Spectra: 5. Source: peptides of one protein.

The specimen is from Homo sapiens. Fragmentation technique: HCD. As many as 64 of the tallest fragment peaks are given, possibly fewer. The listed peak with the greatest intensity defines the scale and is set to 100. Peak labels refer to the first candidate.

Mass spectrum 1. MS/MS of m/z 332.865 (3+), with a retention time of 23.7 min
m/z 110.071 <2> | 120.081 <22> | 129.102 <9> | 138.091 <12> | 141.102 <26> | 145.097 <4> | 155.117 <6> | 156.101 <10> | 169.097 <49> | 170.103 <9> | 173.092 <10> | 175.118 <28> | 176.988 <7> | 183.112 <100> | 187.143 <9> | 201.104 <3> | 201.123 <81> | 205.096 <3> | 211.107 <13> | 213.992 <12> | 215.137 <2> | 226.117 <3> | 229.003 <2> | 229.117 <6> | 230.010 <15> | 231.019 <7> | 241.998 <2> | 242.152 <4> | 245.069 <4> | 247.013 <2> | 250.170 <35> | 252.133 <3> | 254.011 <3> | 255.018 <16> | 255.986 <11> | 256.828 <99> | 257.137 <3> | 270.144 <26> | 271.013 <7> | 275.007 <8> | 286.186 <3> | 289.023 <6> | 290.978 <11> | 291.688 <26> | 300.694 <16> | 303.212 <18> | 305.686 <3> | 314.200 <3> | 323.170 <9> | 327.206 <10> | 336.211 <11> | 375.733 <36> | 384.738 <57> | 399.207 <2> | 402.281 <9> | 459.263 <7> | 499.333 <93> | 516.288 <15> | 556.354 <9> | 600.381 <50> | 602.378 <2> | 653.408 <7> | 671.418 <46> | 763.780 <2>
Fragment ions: [(175.118, "y1+ +R"), (303.212, "y2+ +K"), (402.281, "y3+ +V"), (499.333, "y4+ +P"), (250.170, "y4++"), (600.381, "y5+ +T"), (300.694, "y5++"), (671.418, "y6+ +A"), (336.211, "y6++"), (384.738, "y7++ +P"), (256.828, "y7+++"), (229.117, "b2+ +EV"), (286.186, "y2-NH3+"), (291.688, "y5-H2O++"), (653.408, "y6-H2O+"), (327.206, "y6-H2O++"), (375.733, "y7-H2O++"), (211.107, "b2-H2O+"), (201.123, "a2+"), (141.102, "int(PA-CO)"), (145.097, "int(AT-CO)"), (169.097, "int(PA)"), (173.092, "int(AT)"), (252.133, "int(PAT-H2O)"), (270.144, "int(PAT)")]
Best candidate: EVPATPVKR (confidence 0.99)

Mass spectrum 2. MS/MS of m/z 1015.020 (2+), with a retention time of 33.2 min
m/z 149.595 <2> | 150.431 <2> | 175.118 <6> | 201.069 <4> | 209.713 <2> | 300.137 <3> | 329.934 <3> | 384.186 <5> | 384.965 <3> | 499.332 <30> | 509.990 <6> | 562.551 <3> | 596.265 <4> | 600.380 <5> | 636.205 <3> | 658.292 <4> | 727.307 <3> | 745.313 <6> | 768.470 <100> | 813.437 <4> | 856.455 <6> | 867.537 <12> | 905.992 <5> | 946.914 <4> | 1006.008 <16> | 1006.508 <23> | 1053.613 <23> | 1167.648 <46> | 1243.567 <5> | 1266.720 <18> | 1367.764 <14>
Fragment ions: [(175.118, "y1+ +R"), (499.332, "y4+ +PVK"), (600.380, "y5+ +T"), (768.470, "y7+ +PA"), (867.537, "y8+ +V"), (1053.613, "y10+ +GE"), (1167.648, "y11+ +N"), (1266.720, "y12+ +V"), (1367.764, "y13+ +T"), (856.455, "y17++"), (905.992, "y18++ +V"), (201.069, "b2-H2O+"), (300.137, "b3-H2O+"), (745.313, "b8-H2O+"), (1243.567, "b13-H2O+"), (1006.008, "parent-H2O++"), (1006.508, "parent-NH3++")]
Best candidate: MSVSGAETVNGEVPATPVKR (confidence 0.99)

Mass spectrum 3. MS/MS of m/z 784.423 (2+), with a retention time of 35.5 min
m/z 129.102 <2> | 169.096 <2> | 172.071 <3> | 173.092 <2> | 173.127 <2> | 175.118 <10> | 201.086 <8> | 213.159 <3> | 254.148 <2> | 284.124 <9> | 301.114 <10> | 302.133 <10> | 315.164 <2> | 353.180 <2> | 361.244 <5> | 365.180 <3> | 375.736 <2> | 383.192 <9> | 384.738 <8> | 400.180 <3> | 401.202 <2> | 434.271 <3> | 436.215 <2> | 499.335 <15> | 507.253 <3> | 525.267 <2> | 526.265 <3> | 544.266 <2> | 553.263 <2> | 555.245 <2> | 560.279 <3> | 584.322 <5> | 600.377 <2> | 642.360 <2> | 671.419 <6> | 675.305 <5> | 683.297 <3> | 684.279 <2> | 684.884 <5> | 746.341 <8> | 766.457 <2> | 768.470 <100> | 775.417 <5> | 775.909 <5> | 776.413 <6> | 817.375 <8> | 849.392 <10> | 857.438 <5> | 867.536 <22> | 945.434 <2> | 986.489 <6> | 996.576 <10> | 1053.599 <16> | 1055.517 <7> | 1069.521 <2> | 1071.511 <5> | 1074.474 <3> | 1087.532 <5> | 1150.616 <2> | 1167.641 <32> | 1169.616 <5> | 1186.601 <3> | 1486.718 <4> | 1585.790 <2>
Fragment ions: [(175.118, "y1+ +R"), (499.335, "y4+ +PVK"), (600.377, "y5+ +T"), (671.419, "y6+ +A"), (768.470, "y7+ +P"), (384.738, "y7++"), (867.536, "y8+ +V"), (434.271, "y8++"), (996.576, "y9+ +E"), (1053.599, "y10+ +G"), (1167.641, "y11+ +N"), (584.322, "y11++"), (201.086, "b2+ +AE"), (302.133, "b3+ +T"), (401.202, "b4+ +V"), (1069.521, "b11+"), (375.736, "y7-H2O++"), (1150.616, "y11-NH3+"), (284.124, "b3-H2O+"), (383.192, "b4-H2O+"), (555.245, "b6-NH3+"), (683.297, "b7-H2O+"), (684.279, "b7-NH3+"), (173.092, "a2+"), (775.417, "parent-H2O++"), (775.909, "parent-NH3++"), (169.096, "int(PA)"), (172.071, "int(NG)"), (301.114, "int(NGE)"), (315.164, "int(TVN)"), (400.180, "int(VNGE)"), (776.413, "parent-NH3++ M+1")]
Best candidate: AETVNGEVPATPVKR (confidence 0.99)

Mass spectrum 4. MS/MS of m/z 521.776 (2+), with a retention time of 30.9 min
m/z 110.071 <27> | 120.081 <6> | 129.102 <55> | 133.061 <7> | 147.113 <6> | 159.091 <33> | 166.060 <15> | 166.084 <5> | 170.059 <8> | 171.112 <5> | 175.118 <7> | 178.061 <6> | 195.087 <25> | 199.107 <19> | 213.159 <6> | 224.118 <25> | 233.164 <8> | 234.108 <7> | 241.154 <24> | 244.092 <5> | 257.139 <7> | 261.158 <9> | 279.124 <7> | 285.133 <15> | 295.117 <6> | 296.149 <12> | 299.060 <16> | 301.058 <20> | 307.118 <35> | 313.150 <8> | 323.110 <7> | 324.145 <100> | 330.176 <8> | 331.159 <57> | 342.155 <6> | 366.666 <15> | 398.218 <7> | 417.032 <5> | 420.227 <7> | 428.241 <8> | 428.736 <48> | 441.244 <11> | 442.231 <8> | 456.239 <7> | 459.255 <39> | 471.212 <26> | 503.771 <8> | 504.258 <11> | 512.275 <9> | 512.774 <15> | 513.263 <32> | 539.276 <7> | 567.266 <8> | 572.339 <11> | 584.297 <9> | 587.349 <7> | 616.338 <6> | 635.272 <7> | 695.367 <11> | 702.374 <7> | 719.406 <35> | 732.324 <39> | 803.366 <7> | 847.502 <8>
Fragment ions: [(133.061, "y1+ +N"), (234.108, "y2+ +T"), (331.159, "y3+ +P"), (459.255, "y4+ +K"), (572.339, "y5+ +I"), (719.406, "y6+ +F"), (428.736, "y7++ +H"), (324.145, "b2+ +WH"), (471.212, "b3+ +F"), (584.297, "b4+ +I"), (313.150, "y3-H2O+"), (441.244, "y4-H2O+"), (442.231, "y4-NH3+"), (702.374, "y6-NH3+"), (420.227, "y7-NH3++"), (695.367, "b5-NH3+"), (296.149, "a2+"), (512.774, "parent-H2O++"), (513.263, "parent-NH3++"), (171.112, "int(PT-CO)"), (199.107, "int(PT)"), (233.164, "int(FI-CO)"), (257.139, "int(HF-CO)"), (261.158, "int(FI)"), (285.133, "int(HF)"), (398.218, "int(HFI)"), (110.071, "Imm-H"), (120.081, "Imm-F"), (159.091, "Imm-W")]
Best candidate: WHFIKPTN (confidence 0.99)

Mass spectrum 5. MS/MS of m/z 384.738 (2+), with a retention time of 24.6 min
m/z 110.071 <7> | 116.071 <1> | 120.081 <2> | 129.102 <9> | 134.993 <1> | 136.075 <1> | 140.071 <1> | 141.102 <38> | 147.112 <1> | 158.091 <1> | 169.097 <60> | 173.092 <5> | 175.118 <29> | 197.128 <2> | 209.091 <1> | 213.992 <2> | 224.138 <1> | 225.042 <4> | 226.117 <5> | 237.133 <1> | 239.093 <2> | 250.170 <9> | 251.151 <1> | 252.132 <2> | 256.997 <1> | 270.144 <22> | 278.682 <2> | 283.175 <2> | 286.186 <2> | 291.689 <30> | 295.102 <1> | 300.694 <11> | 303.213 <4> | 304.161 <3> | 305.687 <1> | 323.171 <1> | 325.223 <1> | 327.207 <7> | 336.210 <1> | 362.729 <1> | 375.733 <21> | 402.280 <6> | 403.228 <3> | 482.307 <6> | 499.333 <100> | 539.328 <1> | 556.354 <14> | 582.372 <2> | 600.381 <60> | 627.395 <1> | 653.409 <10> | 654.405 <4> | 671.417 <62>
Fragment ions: [(175.118, "y1+ +R"), (303.213, "y2+ +K"), (402.280, "y3+ +V"), (499.333, "y4+ +P"), (250.170, "y4++"), (600.381, "y5+ +T"), (300.694, "y5++"), (671.417, "y6+ +A"), (336.210, "y6++"), (169.097, "b2+ +PA"), (270.144, "b3+ +T"), (158.091, "y1-NH3+"), (286.186, "y2-NH3+"), (482.307, "y4-NH3+"), (582.372, "y5-H2O+"), (291.689, "y5-H2O++"), (653.409, "y6-H2O+"), (327.207, "y6-H2O++"), (252.132, "b3-H2O+"), (141.102, "a2+"), (375.733, "parent-H2O++"), (173.092, "int(AT)"), (197.128, "int(PV)"), (325.223, "int(PVK)")]
Best candidate: PATPVKR (confidence 0.99)

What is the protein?
RELT-like protein 1 (RELL1, Q8IUW5).

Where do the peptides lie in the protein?
WHFIKPTN (200-207), MSVSGAETVNGEVPATPVKR (246-265), AETVNGEVPATPVKR (251-265), EVPATPVKR (257-265), PATPVKR (259-265).

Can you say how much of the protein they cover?
28 of the 271 residues, or 10%.